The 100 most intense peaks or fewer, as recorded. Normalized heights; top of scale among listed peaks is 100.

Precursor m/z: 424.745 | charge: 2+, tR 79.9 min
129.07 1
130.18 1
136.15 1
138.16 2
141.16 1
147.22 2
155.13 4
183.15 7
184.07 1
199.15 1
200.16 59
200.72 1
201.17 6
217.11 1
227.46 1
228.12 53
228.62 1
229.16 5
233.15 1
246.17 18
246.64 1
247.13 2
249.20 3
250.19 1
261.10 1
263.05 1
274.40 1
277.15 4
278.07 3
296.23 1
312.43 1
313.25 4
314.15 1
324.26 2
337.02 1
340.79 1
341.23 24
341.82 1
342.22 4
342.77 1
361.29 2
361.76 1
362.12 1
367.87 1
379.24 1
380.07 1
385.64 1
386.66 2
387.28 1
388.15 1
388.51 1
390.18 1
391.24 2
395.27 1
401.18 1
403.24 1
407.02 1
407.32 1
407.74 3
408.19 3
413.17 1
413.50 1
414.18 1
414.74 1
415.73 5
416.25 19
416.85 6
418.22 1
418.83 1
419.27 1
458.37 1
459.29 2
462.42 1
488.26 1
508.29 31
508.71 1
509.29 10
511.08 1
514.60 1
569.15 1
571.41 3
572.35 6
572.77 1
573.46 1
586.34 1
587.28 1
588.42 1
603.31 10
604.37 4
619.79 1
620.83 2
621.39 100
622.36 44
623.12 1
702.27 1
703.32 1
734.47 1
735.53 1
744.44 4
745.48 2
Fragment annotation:
mz,ion
246.17,y_2 +VK
508.29,y_4 +FD
621.39,y_5 +L
228.12,b_2 +NL
341.23,b_3 +L
603.31,b_5 +FD
200.16,a_2
313.25,a_3
415.73,precursor-H2O 2+
622.36,y_5 isotope
First choice: NLLFDVK
Assignment confidence: 99%
Mods: none; Formula: C40H65N9O11; Intensity explained: 68%; From protein: Ketoreductase domain-containing protein (AB1Y20_002393, A0AB34JBM1); Species: Prymnesium parvum

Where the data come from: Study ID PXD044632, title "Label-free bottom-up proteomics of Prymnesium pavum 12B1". Origin (species): Prymnesium parvum. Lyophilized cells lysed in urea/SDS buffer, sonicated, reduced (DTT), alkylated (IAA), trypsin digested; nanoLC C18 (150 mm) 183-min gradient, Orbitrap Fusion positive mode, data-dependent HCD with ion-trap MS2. The sample: strain: 12B1; material: lyophilized cell pellet; extract: tryptic peptides (urea/SDS lysate). Proteolysis: trypsin. Fragmentation by CID; spectra measured on Orbitrap Fusion. Expect fragment mass errors of up to 0.5 m/z.